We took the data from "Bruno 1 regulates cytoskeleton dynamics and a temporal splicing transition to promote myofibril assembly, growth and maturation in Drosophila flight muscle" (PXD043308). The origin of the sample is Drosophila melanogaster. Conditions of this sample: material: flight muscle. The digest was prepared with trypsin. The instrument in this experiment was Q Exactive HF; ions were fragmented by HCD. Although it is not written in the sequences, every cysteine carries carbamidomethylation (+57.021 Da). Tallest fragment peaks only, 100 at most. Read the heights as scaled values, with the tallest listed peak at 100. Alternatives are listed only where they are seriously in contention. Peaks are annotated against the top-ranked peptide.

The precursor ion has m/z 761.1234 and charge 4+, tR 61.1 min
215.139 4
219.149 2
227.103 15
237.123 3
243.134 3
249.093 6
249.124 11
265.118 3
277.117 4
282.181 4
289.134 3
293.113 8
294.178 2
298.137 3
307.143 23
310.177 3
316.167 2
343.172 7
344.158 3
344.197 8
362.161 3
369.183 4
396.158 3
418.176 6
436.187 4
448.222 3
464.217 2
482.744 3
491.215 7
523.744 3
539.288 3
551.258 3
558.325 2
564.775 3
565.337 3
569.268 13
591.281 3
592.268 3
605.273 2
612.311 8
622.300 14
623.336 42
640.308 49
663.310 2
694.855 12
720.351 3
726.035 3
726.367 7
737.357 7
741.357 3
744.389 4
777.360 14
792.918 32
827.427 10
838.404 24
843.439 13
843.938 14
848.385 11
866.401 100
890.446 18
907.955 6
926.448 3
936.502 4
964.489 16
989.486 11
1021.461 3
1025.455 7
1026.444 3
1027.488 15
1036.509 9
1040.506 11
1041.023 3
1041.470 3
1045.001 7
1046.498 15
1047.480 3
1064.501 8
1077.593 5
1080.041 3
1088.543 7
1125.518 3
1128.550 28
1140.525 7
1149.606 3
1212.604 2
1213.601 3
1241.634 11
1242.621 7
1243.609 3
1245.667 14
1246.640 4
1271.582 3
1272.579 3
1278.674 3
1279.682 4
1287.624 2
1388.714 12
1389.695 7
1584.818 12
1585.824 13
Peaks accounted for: IT internal = 215.139; PE internal = 227.103; TY-28 internal = 237.123; IE internal = 243.134; TY internal = 265.118; y2-18 = 289.134; YE internal = 293.113; y2 = 307.143; b3 = 343.172; PVF internal = 344.197; b7^2 = 369.183; y3-18 = 418.176; y3 = 436.187; EPTY internal = 491.215; b10-18^2 = 523.744; b5-18 = 551.258; y9^2 = 564.775; b5 = 569.268; b11-18^2 = 605.273; y10-18^2 = 612.311; b6-18 = 622.300; b6 = 640.308; y5 = 663.310; y11^2 = 694.855; y18^3 = 726.035; y18^3 iso1 = 726.367; b7 = 737.357; y12^2 = 744.389; y6 = 777.360; y13^2 = 792.918; a8 = 838.404; y14^2 = 843.439; y14^2 iso1 = 843.938; b8-18 = 848.385; b8 = 866.401; y7 = 890.446; y15^2 = 907.955; y16^2 = 989.486; y8 = 1027.488; a10 = 1036.509; b10-18 = 1046.498; b10-17 = 1047.480; b10 = 1064.501; y18-17^2 = 1080.041; y18^2 = 1088.543; y9 = 1128.550; y10 = 1241.634; y11 = 1388.714; y13 = 1584.818; y13 iso1 = 1585.824
Sequence: EGRPEAPEPTYETPVFITHLNNIECK, probability 99%
Formula: C134H205N35O44S; Calculated mass: 3040.4600 Da; Error: +1.5 ppm; Explained intensity: 70%; Protein: Titin (sls, Q9I7U4); Location: 2741-2766; Stretches of unproven order: E1-R3, P4-E5, P9-T10, N22-I23, C25-K26